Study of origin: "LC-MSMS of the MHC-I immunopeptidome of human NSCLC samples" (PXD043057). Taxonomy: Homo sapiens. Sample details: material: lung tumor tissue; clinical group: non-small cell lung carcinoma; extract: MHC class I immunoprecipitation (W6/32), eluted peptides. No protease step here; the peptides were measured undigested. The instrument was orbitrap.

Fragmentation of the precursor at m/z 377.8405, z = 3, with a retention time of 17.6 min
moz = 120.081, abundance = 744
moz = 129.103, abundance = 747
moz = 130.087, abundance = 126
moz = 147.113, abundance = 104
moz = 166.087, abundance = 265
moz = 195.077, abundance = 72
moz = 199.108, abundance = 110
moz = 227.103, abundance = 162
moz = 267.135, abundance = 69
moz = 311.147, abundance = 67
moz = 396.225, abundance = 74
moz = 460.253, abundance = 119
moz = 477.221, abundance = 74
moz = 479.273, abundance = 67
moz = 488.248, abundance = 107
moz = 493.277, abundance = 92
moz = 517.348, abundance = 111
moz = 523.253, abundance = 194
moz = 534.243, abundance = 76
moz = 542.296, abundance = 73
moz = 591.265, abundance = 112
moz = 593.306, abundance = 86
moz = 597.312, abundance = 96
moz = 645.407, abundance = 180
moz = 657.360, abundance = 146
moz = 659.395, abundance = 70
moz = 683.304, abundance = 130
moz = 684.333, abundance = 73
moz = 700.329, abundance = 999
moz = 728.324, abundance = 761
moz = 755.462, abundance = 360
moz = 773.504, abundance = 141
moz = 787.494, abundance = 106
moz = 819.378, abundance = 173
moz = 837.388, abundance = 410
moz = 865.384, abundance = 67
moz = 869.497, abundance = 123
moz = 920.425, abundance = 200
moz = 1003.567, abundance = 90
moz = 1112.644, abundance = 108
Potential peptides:
1. [Gln->pyro-Glu]-QEHRGHHTF [99%]
Theoretical neutral mass: 1130.5006 Da | Precursor mass error: -0.8 ppm | Bonds covered: 5 of 8 | Measured neutral mass: 1130.500 Da | Order taken from the database: Q1-R4
Fragment annotation:
m/z 120.081: imm(F)
m/z 166.087: y(1)
m/z 267.135: y(2)
m/z 488.248: internal HRGH
m/z 534.243: b(4)
m/z 591.265: b(5)
m/z 700.329: a(6)
m/z 728.324: b(6)
m/z 837.388: a(7)
m/z 865.384: b(7)